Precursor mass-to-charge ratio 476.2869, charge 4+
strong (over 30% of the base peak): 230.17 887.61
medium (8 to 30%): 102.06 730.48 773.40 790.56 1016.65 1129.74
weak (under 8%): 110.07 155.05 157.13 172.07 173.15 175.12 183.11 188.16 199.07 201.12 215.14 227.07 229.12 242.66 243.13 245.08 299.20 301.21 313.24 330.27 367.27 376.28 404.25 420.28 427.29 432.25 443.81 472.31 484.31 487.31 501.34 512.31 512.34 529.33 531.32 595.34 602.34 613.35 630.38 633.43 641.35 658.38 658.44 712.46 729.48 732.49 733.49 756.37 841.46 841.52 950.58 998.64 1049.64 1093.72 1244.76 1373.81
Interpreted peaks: 376.28 (y1), 367.27 (y2(2+)), 790.56 (y3), 887.61 (y4), 1016.65 (y5), 1129.74 (y6), 1244.76 (y7), 1373.81 (y8), 172.07 (b2), 529.33 (b3), 658.38 (b4), 773.40 (b5), 998.64 (y5-18), 155.05 (b2-17), 512.31 (b3-17), 641.35 (b4-17), 756.37 (b5-17), 501.34 (a3), 630.38 (a4), 201.12 (int DL-28), 215.14 (int LE-28), 227.07 (int ED-18), 229.12 (int DL), 243.13 (int LE), 245.08 (int ED), 472.31 (int NK[TMT6plex]), 487.31 (int K[TMT6plex]E), 512.34 (int PGK[TMT6plex]), 602.34 (int K[TMT6plex]ED), 102.06 (imm(E)), 230.17 (tag ion)
Possible peptides:
* GNK[TMT6plex]EDLEPGK[TMT6plex]K[TMT6plex], probability 99%
Chemical formula: C75[13C]12H147N18[15N]3O25
Monoisotopic mass: 1901.1191 Da
Organism: Homo sapiens
Order taken from the database: G1-N2

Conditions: The biological material was derived from Homo sapiens. The sample: strain: iPSC line with NKX2-1 GFP and SFTPC tdTomato reporters; material: iPSC-derived alveolar epithelial type 2 cells; genotype: doxycycline-inducible KRAS G12D in AAVS1; extract: whole proteome; tmt mix: doxycycline vs vehicle. Digestion: trypsin. Tandem mass spectra were obtained on Q Exactive HF-X. Peaks come from MaxQuant's processed lists, in which most multiply charged fragments are given as 1+.